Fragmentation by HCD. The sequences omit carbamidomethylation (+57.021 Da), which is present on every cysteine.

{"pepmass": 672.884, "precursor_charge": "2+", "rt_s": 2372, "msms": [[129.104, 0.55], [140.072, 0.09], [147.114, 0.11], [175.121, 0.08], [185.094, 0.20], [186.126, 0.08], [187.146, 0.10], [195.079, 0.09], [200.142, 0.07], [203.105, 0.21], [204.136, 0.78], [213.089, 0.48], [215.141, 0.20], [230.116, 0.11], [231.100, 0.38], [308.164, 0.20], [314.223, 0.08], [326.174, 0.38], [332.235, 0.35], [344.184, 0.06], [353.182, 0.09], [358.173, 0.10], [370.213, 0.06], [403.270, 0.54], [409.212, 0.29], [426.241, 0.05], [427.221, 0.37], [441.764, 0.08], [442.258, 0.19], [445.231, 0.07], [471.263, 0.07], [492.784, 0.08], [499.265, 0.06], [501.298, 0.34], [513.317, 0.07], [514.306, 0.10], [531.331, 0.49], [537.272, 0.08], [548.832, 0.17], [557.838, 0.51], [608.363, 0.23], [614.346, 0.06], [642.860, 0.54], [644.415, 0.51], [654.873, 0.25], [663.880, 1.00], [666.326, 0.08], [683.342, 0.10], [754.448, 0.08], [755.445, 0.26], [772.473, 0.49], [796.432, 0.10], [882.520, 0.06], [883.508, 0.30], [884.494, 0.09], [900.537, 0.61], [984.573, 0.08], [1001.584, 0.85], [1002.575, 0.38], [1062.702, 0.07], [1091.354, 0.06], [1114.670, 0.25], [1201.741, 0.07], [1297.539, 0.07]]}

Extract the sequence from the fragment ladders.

Charge 2+ and m/z 672.884 put the neutral mass of the precursor at 1343.753 Da.

y ions in order from the C-terminus, measured from water plus a proton (19.018):
y1 147.114: +128.096 = K
y2 204.136: +57.022 = G
y3 332.235: +128.099 = K
y4 403.270: +71.035 = A
y5 531.331: +128.061 = Q
y6 644.415: +113.084 = L/I
y7 772.473: +128.058 = Q
y8 900.537: +128.064 = Q
y9 1001.584: +101.047 = T
y10 1114.670: +113.086 = L/I
From the final y ion to the whole peptide (MH+): 230.09 = a mass that would fit E + T, or M + V

b ladder, read from the N-terminal end, beginning with a proton (1.007):
b2 231.100: +230.093 = a mass that would fit E + T, or M + V
b3 344.184: +113.084 = L/I
b4 445.231: +101.047 = T

What the steps support is <gap 230.093>LTQQLQAKGK; they leave the rest open. Each L may be isoleucine.

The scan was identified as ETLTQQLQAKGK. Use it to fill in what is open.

- ET: calculated 230.090, observed 230.093
Total: 1343.741 Da calculated, 1343.753 Da from the precursor.

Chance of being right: 99%
Explained peaks:
663.880 → prec-18(2+)
1001.584 → y9
204.136 → y2
900.537 → y8
129.104 → y1-18
403.270 → y4
644.415 → y6
557.838 → y10(2+)
772.473 → y7
531.331 → y5
213.089 → b2-18
326.174 → b3-18
231.100 → b2
427.221 → b4-18
332.235 → y3
501.298 → y9(2+)
883.508 → y8-17
755.445 → y7-17
1114.670 → y10
608.363 → y11(2+)
203.105 → a2
215.141 → TL internal
442.258 → y8-17(2+)
548.832 → y10-18(2+)
147.114 → y1
230.116 → TQ internal
187.146 → TL-28 internal
683.342 → b6-18
514.306 → y5-17
796.432 → b7-18
358.173 → TQQ internal
186.126 → y2-18
314.223 → y3-18
492.784 → y9-17(2+)
471.263 → LTQQ internal
200.142 → AK internal
445.231 → b4
370.213 → QQL internal
344.184 → b3